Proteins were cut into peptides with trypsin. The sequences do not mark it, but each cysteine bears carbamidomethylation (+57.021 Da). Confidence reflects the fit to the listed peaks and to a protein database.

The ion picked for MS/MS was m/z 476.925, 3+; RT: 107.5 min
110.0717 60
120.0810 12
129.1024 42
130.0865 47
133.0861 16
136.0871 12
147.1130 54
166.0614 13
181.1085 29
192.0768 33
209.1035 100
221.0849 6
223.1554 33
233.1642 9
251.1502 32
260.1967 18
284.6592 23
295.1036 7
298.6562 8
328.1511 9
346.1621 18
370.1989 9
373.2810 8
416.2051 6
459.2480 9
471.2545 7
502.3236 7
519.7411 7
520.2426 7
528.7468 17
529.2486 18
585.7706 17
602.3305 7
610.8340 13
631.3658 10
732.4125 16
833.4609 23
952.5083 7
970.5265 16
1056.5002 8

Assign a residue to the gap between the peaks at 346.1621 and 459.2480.
gap=113.0859; residue=leucine or isoleucine (L/I); residue mass=113.0841

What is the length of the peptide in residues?
It contains 12 residues.

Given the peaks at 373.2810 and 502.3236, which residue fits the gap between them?
Measured gap 129.0426 versus residue mass 129.0426: a match to glutamate (E).

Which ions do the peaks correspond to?
147.1130  y1
260.1967  y2
373.2810  y3
502.3236  y4
631.3658  y5
732.4125  y6
833.4609  y7
970.5265  y8
610.8340  y10(2+)
209.1035  b2
346.1621  b3
459.2480  b4
298.6562  b5(2+)
528.7468  b9(2+)
129.1024  y1-H2O
130.0865  y1-NH3
952.5083  y8-H2O
328.1511  b3-H2O
519.7411  b9-H2O(2+)
181.1085  a2
223.1554  int HI-CO
251.1502  int HI
110.0717  imm(H)
520.2426  b9-H2O(2+) 13C
529.2486  b9(2+) 13C

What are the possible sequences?
AHHIHTTEELLK, very high

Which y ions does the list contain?
y1, y2, y3, y4, y5, y6, y7, y8 and y10.